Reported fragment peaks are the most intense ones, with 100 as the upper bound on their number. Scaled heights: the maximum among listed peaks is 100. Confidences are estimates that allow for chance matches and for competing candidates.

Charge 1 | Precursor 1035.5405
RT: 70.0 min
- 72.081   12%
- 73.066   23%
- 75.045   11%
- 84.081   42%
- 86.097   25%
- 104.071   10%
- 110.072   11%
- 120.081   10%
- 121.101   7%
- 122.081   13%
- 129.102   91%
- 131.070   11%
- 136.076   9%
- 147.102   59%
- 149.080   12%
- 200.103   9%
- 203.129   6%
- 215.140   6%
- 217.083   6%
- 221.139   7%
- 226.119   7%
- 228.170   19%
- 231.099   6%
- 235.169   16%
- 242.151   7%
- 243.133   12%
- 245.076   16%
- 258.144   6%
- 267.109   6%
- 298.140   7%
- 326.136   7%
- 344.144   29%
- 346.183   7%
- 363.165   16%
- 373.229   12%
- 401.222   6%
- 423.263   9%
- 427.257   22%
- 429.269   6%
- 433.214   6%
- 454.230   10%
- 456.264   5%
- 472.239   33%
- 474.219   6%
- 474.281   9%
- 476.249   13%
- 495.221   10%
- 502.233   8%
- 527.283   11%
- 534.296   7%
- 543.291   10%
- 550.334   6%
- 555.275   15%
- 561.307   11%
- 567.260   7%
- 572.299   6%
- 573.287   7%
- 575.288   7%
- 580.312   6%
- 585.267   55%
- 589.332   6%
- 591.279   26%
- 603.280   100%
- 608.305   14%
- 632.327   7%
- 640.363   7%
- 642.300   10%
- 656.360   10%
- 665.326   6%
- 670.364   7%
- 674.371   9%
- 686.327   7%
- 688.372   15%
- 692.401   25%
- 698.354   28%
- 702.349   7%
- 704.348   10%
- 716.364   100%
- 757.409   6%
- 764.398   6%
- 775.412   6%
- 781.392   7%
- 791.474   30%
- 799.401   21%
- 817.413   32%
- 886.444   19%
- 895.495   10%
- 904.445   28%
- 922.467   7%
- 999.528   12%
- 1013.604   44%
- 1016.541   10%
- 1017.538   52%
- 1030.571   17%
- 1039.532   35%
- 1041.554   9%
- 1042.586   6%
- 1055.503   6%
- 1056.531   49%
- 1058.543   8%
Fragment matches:
y6: 692.401
y7 +V: 791.474
b2 +ED: 245.076
b3 +V: 344.144
b4 +K: 472.239
b5 +M: 603.280
b6 +I: 716.364
b7 +T: 817.413
b8 +S: 904.445
b4-H2O: 454.230
b5-H2O: 585.267
b6-H2O: 698.354
b7-H2O: 799.401
a2: 217.083
a5: 575.288
a6: 688.372
prec-H2O: 1017.538
int(KMI): 373.229
int(MITS): 433.214
imm(V): 72.081
imm(K-NH3): 84.081
imm(L/I): 86.097
Sequences that fit:
1) EDVKMITSL - 99%
Modified residues: none
Formula: C44H78N10O16S
Calculated monoisotopic mass: 1034.5318 Da
Error: +1.4 ppm
Share of listed intensity explained: 41%
Protein: DNA replication licensing factor MCM2 (MCM2, P49736)
Position in protein: 459-467

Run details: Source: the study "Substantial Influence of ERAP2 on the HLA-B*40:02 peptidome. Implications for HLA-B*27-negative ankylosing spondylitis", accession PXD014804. The sample under study is from Homo sapiens. Sample conditions: strain: HMy2.C1R transfected with HLA-B*40:02; material: B lymphoblastoid cells; extract: HLA class I-bound peptides (W6/32 immunoaffinity, acid elution). Keep in mind that nobody digested this sample with a protease before measuring it. Instrument and fragmentation method: Q Exactive, HCD.